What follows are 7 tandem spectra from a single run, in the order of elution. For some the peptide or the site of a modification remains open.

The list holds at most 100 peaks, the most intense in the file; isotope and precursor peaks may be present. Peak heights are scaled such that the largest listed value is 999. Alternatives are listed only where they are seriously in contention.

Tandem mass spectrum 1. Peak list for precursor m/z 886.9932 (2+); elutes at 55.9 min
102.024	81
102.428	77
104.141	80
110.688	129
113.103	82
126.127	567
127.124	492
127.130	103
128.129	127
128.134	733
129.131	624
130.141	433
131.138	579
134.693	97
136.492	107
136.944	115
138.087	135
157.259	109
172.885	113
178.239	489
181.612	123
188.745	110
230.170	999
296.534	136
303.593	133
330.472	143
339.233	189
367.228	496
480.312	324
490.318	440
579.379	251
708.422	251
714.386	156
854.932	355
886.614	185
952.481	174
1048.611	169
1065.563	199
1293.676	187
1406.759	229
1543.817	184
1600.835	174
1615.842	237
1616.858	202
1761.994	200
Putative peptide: [TMT6plex]-HLVELQMSDNK[TMT6plex] selected as M+1
ID confidence: 99%
Formula: C71[13C]8H132N18[15N]2O23S
Intensity explained: 57%
Cleavages seen: 5 of 10
From protein: Ribonuclease inhibitor (RNH1, A0ABI7W5Q9)
Interpreted peaks: 126.127 [reporter ion]; 127.124 [reporter ion]; 127.130 [reporter ion]; 128.129 [reporter ion]; 128.134 [reporter ion]; 129.131 [reporter ion]; 130.141 [reporter ion]; 131.138 [reporter ion]; 230.170 [tag ion]; 339.233 [a1]; 367.228 [b1]; 480.312 [b2]; 490.318 [y2]; 579.379 [b3]; 708.422 [b4]

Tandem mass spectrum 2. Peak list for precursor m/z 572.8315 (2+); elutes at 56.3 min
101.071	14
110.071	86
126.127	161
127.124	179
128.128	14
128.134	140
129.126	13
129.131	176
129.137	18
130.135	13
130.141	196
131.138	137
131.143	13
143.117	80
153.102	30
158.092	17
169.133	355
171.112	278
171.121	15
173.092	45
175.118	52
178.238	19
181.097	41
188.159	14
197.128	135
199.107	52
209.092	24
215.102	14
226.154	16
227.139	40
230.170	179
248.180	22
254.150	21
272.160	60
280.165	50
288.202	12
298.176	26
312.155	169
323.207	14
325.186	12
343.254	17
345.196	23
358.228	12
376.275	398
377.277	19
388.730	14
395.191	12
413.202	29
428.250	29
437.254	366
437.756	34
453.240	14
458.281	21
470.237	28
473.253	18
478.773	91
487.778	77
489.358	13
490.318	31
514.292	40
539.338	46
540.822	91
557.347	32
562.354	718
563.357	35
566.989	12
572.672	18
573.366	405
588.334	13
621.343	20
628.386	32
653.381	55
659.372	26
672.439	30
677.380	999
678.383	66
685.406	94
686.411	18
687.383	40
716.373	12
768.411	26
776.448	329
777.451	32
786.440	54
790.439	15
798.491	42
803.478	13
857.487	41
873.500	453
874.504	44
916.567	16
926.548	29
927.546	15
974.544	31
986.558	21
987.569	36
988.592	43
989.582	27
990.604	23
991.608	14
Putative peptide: VATPVDWK[TMT6plex]
ID confidence: 99%
Formula: C51[13C]4H86N11[15N]O14
Intensity explained: 77%
Cleavages seen: 6 of 7
From protein: Peroxiredoxin-6 (PRDX6, A0ABI7WE97)
Interpreted peaks: 126.127 [reporter ion]; 127.124 [reporter ion]; 128.128 [reporter ion]; 128.134 [reporter ion]; 129.126 [reporter ion]; 129.131 [reporter ion]; 129.137 [reporter ion]; 130.135 [reporter ion]; 130.141 [reporter ion]; 131.138 [reporter ion]; 131.143 [reporter ion]; 143.117 [a2]; 153.102 [b2-H2O]; 169.133 [internal PV-CO]; 171.112 [b2]; 173.092 [internal AT]; 181.097 [internal TP-H2O]; 197.128 [internal PV]; 199.107 [internal TP]; 215.102 [internal VD]; 230.170 [tag ion]; 254.150 [b3-H2O]; 272.160 [b3]; 280.165 [internal TPV-H2O]; 298.176 [internal TPV]; 312.155 [internal PVD]; 376.275 [y1]; 377.277 [y1 13C]; 388.730 [y4^2+]; 413.202 [internal TPVD]; 428.250 [y5-H2O^2+]; 437.254 [y5^2+]; 437.756 [y5^2+ 13C]; 478.773 [y6-H2O^2+]; 487.778 [y6^2+]; 514.292 [y7-H2O^2+]; 562.354 [y2]; 563.357 [y2 13C]; 659.372 [y3-H2O]; 677.380 [y3]; 678.383 [y3 13C]; 776.448 [y4]; 777.451 [y4 13C]; 873.500 [y5]; 874.504 [y5 13C]; 974.544 [y6]

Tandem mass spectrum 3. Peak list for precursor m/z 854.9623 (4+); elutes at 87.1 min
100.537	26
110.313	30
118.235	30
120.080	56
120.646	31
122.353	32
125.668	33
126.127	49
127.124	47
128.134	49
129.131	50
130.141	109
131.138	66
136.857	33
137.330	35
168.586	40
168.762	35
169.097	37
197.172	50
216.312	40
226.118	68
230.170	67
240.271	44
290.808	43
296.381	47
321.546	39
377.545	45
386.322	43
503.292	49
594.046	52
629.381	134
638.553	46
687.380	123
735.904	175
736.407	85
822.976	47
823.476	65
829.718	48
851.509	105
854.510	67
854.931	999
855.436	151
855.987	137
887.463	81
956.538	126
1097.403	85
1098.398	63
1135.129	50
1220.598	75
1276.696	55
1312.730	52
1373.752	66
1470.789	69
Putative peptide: [TMT6plex]-SAVAAAQQPQTQPAAAPQPPPAQEPAIQAPVR selected as M+1
ID confidence: 60%
Interpreted peaks: 126.127 [reporter ion]; 127.124 [reporter ion]; 128.134 [reporter ion]; 129.131 [reporter ion]; 130.141 [reporter ion]; 131.138 [reporter ion]; 230.170 [tag ion]; 629.381 [b5]; 687.380 [y13^2+]; 735.904 [y14^2+]; 736.407 [y14^2+ 13C]; 851.509 [y8]; 956.538 [b8]; 1276.696 [y12]; 1373.752 [y13]

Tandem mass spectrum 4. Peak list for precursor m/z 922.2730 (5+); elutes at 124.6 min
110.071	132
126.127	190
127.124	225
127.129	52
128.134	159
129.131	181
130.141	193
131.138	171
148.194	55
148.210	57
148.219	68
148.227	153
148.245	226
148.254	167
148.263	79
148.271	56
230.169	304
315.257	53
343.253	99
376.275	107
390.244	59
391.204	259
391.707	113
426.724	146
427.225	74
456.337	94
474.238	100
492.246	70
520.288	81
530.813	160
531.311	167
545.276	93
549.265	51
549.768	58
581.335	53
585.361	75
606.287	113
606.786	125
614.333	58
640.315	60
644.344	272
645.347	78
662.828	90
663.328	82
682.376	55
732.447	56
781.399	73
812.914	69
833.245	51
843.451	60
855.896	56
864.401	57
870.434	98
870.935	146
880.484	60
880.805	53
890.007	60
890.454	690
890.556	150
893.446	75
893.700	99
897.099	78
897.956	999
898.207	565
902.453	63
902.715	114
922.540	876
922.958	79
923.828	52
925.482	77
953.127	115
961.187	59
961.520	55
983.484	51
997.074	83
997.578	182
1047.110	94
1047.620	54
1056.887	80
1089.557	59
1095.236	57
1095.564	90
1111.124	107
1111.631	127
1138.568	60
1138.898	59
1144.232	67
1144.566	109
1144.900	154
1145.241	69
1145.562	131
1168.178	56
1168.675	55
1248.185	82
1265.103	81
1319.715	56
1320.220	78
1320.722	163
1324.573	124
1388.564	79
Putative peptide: [TMT6plex]-EDAVHAMNNLN[Deamidated]GTELEGSC[Carbamidomethyl]LEVTLAK[TMT6plex]PVDK[TMT6plex]EQYSR selected as M+1
ID confidence: 85%
Formula: C188[13C]12H324N49[15N]3O67S2
Intensity explained: 34%
Cleavages seen: 14 of 34
From protein: RNA-binding protein 47 (RBM47, A0ABI7YPA3)
Interpreted peaks: 110.071 [immonium H]; 126.127 [reporter ion]; 127.124 [reporter ion]; 127.129 [reporter ion]; 128.134 [reporter ion]; 129.131 [reporter ion]; 130.141 [reporter ion]; 131.138 [reporter ion]; 230.169 [tag ion]; 391.204 [b5^2+]; 391.707 [b5^2+ 13C]; 426.724 [b6^2+]; 427.225 [b6^2+ 13C]; 474.238 [b2]; 492.246 [b7^2+]; 520.288 [y6^2+]; 545.276 [b3]; 549.265 [b8^2+]; 549.768 [b8^2+ 13C]; 606.287 [b9^2+]; 606.786 [b9^2+ 13C]; 644.344 [b4]; 645.347 [b4 13C]; 662.828 [b10^2+]; 663.328 [b10^2+ 13C]; 781.399 [b5]; 890.007 [y11^2+]; 997.074 [y13^2+]; 997.578 [y13^2+ 13C]; 1111.124 [y15^2+]; 1111.631 [y15^2+ 13C]; 1319.715 [y19^2+]; 1320.220 [y19^2+ 13C]; 1320.722 [y19^2+ 13C2]

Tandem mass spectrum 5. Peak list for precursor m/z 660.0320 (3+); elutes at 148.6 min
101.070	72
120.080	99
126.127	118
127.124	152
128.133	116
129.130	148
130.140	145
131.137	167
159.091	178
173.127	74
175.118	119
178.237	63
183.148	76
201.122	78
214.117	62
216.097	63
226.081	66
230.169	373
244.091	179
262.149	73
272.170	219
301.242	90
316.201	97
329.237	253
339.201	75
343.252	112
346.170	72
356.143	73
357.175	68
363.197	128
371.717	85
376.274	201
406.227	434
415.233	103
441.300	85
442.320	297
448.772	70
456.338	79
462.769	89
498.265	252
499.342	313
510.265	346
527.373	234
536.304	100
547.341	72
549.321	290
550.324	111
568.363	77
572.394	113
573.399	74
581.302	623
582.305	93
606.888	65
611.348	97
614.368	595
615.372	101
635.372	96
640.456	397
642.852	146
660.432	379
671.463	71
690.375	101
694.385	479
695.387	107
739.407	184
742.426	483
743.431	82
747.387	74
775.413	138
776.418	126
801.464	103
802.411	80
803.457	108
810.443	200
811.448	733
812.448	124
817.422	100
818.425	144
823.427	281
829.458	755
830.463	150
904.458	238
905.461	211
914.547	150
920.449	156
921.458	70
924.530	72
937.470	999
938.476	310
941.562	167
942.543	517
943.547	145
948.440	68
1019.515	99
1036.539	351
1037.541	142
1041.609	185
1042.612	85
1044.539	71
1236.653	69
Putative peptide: [TMT6plex]-VIGN[Deamidated]QSLVNELAFTSR
ID confidence: 99%
Formula: C84[13C]4H145N22[15N]O28
Intensity explained: 64%
Cleavages seen: 15 of 15
From protein: Enoyl-CoA hydratase 1 (ECH1, A0ABI8AAK7)
Interpreted peaks: 101.070 [immonium Q]; 120.080 [immonium F]; 126.127 [reporter ion]; 127.124 [reporter ion]; 128.133 [reporter ion]; 129.130 [reporter ion]; 130.140 [reporter ion]; 131.137 [reporter ion]; 173.127 [internal SL-CO]; 175.118 [y1]; 201.122 [internal SL]; 214.117 [internal VN]; 216.097 [internal QS]; 230.169 [tag ion]; 244.091 [internal N[Deamidated]Q]; 262.149 [y2]; 301.242 [a1]; 329.237 [b1]; 346.170 [y3-NH3]; 357.175 [internal NEL]; 363.197 [y3]; 442.320 [b2]; 499.342 [b3]; 510.265 [y4]; 581.302 [y5]; 582.305 [y5 13C]; 614.368 [b4]; 615.372 [b4 13C]; 694.385 [y6]; 695.387 [y6 13C]; 742.426 [b5]; 743.431 [b5 13C]; 801.464 [a6]; 811.448 [b6-H2O]; 812.448 [b6-H2O 13C]; 823.427 [y7]; 829.458 [b6]; 830.463 [b6 13C]; 914.547 [a7]; 920.449 [y8-NH3]; 921.458 [y8-NH3 13C]; 924.530 [b7-H2O]; 937.470 [y8]; 938.476 [y8 13C]; 942.543 [b7]; 943.547 [b7 13C]; 1019.515 [y9-NH3]; 1036.539 [y9]; 1037.541 [y9 13C]; 1041.609 [b8]; 1042.612 [b8 13C]; 1236.653 [y11]

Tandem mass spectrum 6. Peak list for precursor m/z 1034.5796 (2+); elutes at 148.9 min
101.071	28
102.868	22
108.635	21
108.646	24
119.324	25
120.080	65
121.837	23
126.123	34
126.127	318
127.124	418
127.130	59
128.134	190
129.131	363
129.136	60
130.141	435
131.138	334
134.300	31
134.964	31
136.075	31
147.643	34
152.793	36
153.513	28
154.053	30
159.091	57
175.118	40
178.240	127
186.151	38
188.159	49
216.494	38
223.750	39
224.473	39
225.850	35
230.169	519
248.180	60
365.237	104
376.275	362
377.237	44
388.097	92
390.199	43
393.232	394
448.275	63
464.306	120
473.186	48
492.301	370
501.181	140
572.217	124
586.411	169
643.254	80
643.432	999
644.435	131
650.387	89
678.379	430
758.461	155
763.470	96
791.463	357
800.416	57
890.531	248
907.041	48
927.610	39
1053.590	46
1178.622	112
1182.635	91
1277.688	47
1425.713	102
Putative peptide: [TMT6plex]-YVWLVYEQN[Deamidated]GPLK[TMT6plex]
ID confidence: 99%
Formula: C94[13C]8H152N18[15N]2O25
Intensity explained: 82%
Cleavages seen: 11 of 12
From protein: Phosphatidylethanolamine-binding protein 1 (PEBP1, A0ABI7Z938)
Interpreted peaks: 101.071 [immonium Q]; 126.123 [reporter ion]; 126.127 [reporter ion]; 127.124 [reporter ion]; 127.130 [reporter ion]; 128.134 [reporter ion]; 129.131 [reporter ion]; 129.136 [reporter ion]; 130.141 [reporter ion]; 131.138 [reporter ion]; 136.075 [immonium Y]; 159.091 [immonium W]; 230.169 [tag ion]; 365.237 [a1]; 376.275 [y1]; 393.232 [b1]; 464.306 [a2]; 492.301 [b2]; 586.411 [y3]; 643.432 [y4]; 644.435 [y4 13C]; 650.387 [a3]; 678.379 [b3]; 758.461 [y5]; 763.470 [a4]; 791.463 [b4]; 890.531 [b5]; 1053.590 [b6]; 1178.622 [y8]; 1182.635 [b7]; 1277.688 [y9]; 1425.713 [b9]

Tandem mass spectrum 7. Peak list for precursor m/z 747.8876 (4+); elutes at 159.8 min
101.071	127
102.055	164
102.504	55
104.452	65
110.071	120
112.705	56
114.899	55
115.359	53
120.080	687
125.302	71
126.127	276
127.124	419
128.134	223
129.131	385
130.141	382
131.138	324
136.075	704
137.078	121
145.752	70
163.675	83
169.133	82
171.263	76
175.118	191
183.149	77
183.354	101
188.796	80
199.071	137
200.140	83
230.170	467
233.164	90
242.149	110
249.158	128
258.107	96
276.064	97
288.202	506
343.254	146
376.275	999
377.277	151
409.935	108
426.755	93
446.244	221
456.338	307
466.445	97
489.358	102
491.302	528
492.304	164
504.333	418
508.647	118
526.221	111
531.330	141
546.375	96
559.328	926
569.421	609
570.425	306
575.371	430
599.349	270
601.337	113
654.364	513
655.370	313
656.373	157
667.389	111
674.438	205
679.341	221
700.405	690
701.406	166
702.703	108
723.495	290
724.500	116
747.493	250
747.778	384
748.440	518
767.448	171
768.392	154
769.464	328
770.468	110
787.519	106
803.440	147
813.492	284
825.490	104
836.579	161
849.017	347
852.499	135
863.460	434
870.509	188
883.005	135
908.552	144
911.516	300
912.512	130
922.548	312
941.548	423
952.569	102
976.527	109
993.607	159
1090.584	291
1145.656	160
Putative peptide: [TMT6plex]-ESIPLTFSEDC[Carbamidomethyl]LYLNIYTPVDLR selected as M+1
ID confidence: 99%
Formula: C133[13C]4H212N29[15N]O42S
Intensity explained: 36%
Cleavages seen: 9 of 22
Interpreted peaks: 102.055 [immonium E]; 120.080 [immonium F]; 126.127 [reporter ion]; 127.124 [reporter ion]; 128.134 [reporter ion]; 129.131 [reporter ion]; 130.141 [reporter ion]; 131.138 [reporter ion]; 136.075 [immonium Y]; 137.078 [immonium Y 13C]; 175.118 [y1]; 230.170 [tag ion]; 288.202 [y2]; 446.244 [b2]; 531.330 [a3]; 559.328 [b3]; 599.349 [y5]; 769.464 [b5]; 770.468 [b5 13C]; 852.499 [b6-H2O]; 863.460 [y7]; 870.509 [b6]; 1090.584 [y9]

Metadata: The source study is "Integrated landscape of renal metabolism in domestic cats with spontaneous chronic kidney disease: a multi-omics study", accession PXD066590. Source organism: Felis catus. The proteins underwent trypsin digestion. Note that the instrument was Orbitrap Fusion Lumos.